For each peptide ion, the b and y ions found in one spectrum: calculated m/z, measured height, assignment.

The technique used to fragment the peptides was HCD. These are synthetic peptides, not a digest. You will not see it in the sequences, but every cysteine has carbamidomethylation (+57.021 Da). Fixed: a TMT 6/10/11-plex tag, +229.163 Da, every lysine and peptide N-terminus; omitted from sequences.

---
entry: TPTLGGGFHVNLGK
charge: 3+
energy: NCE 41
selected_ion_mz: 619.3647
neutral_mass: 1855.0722
MZ: [331.22,376.28,433.30,448.78,529.32,546.38,549.30,598.83,607.85,642.40,655.86,660.42,664.39,699.42,712.40,756.45,759.49,763.44,813.47,896.55,960.54,1097.59,1214.68,1327.77]
ab: [0.47,0.29,0.85,0.05,0.24,0.44,0.28,0.05,0.03,0.21,0.07,1.00,0.02,0.10,0.03,0.15,0.44,0.03,0.96,0.06,0.88,0.02,0.02,0.01]
ion: ["b1","y1","y2","y6++","b3","y3","b9++","b10++","y10++","b4","b11++","y4","y11++","b5","b12++","b6","y5","y13++","b7","y6","b8","b9","y10","y11"]

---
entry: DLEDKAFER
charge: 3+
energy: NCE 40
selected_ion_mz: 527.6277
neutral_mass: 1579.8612
MZ: [175.12,226.12,304.16,345.20,440.27,451.23,458.28,497.78,522.27,530.31,562.30,565.83,587.32,618.84,639.36,702.35,703.88,879.52,994.55,1123.59]
ab: [1.00,0.04,0.08,0.46,0.67,0.08,0.23,0.14,0.12,0.59,0.08,0.61,0.22,0.49,0.26,0.67,0.45,0.02,0.02,0.04]
ion: ["y1","y3++","y2","b1","y5++","y3","b2","y6++","y4","b5++","y7++","b6++","b3","y8++","b7++","b4","b8++","y5","y6","y7"]

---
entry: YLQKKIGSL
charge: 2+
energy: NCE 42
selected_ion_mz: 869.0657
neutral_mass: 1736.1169
MZ: [393.23,496.32,506.32,616.41,634.38,672.95,674.95,731.49,746.50,760.00,803.52,991.63,1103.76,1231.81,1344.90]
ab: [1.00,0.04,0.49,0.05,0.49,0.07,0.61,0.15,0.33,0.07,0.06,0.30,0.15,0.11,0.16]
ion: ["b1","b4++","b2","y7++","b3","y8++","b5++","b6++","y5","b7++","b8++","b4","y6","y7","y8"]

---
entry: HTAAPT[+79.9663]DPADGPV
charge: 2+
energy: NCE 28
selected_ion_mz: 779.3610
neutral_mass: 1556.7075
MZ: [215.14,272.16,367.23,387.19,468.28,502.23,539.31,550.75,555.28,586.27,610.35,643.78,672.30,948.37,1003.44,1171.53,1286.56,1343.58]
ab: [1.00,0.33,0.12,0.09,0.08,0.27,0.06,0.14,0.68,0.07,0.96,0.28,0.30,0.23,0.81,0.13,0.14,0.16]
ion: ["y2","y3","b1","y4","b2","b7++","b3","b8++","y6","b9++","b4","b10++","b11++","y9","b7","b9","b10","b11"]

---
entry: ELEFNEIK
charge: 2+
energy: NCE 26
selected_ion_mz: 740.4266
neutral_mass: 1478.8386
MZ: [359.21,376.28,472.30,489.36,601.34,618.40,732.45,748.41,862.45,879.51,991.49,1008.56,1104.58,1121.64]
ab: [0.79,1.00,0.42,0.74,0.90,0.21,0.62,0.41,0.27,0.75,0.90,0.51,0.64,0.67]
ion: ["b1","y1","b2","y2","b3","y3","y4","b4","b5","y5","b6","y6","b7","y7"]

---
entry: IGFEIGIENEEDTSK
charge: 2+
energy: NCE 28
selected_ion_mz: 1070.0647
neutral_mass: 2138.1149
MZ: [343.25,376.28,400.28,463.31,547.34,564.36,676.39,679.38,789.47,808.42,846.49,898.94,937.47,959.58,1051.51,1088.62,1180.55,1202.66,1293.64,1331.70,1350.66,1460.75,1463.74,1575.77,1592.79,1739.85,1796.88]
ab: [0.50,0.25,0.15,0.22,0.20,1.00,0.64,0.21,0.49,0.14,0.18,0.03,0.07,0.24,0.26,0.20,0.19,0.05,0.05,0.07,0.28,0.05,0.13,0.18,0.03,0.02,0.04]
ion: ["b1","y1","b2","y2","b3","y3","b4","y4","b5","y5","b6","y14++","y6","b7","y7","b8","y8","b9","y9","b10","y10","b11","y11","b12","y12","y13","y14"]

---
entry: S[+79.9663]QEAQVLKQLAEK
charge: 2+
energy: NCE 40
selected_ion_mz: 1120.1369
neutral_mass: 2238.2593
MZ: [376.28,397.17,505.32,576.36,587.88,689.44,693.96,793.51,817.50,853.37,922.06,1174.76,1287.84,1386.91]
ab: [1.00,0.09,0.46,0.43,0.09,0.36,0.11,0.19,0.48,0.08,0.11,0.36,0.31,0.14]
ion: ["y1","b1","y2","y3","y6++","y4","y8++","y10++","y5","b5","y12++","y6","y7","y8"]